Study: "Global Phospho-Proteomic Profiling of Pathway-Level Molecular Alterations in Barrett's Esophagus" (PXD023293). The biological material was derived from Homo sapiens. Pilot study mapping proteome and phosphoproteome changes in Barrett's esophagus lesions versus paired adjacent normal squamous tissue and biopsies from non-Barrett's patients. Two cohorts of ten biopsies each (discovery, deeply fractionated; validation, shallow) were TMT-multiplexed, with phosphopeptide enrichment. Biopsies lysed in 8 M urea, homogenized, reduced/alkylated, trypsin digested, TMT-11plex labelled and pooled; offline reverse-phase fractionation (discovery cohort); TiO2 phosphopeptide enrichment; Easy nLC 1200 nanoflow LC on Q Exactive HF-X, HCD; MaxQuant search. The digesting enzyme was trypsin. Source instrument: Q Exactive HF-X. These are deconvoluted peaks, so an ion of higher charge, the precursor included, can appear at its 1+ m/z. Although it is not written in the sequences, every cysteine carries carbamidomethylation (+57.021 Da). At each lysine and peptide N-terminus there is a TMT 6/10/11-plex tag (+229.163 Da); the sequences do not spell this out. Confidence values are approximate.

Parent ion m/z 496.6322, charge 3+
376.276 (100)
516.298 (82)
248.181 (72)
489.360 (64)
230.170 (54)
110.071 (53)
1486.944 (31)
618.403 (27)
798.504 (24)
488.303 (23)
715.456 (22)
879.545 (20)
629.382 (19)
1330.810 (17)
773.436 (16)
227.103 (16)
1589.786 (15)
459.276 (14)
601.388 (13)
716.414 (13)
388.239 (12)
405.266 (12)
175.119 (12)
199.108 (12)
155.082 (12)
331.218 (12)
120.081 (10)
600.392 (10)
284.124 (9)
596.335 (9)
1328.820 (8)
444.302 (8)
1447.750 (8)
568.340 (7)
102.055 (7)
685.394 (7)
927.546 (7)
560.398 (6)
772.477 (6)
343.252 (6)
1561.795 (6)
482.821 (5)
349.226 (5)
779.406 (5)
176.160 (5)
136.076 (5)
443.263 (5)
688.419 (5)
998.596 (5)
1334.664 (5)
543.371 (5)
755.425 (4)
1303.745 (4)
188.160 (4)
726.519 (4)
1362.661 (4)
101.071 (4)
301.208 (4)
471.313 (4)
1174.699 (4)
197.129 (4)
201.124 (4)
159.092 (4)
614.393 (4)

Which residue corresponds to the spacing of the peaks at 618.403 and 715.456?
gap=97.053; residue=proline (P); residue mass=97.053

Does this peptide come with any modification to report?
None to report.

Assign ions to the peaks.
{"y1+": 376.276, "y2+": 489.360, "y3+": 618.403, "y4+": 715.456, "y5+": 772.477, "b1+": 331.218, "b2+": 388.239, "b3+": 516.298, "b4+": 629.382, "b5+": 716.414, "b6+": 773.436, "y3-H2O+": 600.392, "y4-H2O++": 349.226, "b6-H2O+": 755.425, "a3+": 488.303, "a4+": 601.388, "a5+": 688.419, "internal-GP": 155.082, "internal-PE-CO": 199.108, "internal-IS": 201.124, "internal-PE": 227.103, "internal-GPE": 284.124, "imm. Q": 101.071, "imm. E": 102.055, "tag ion": 230.170}

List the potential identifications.
1. TGQISGPEIK, 0.99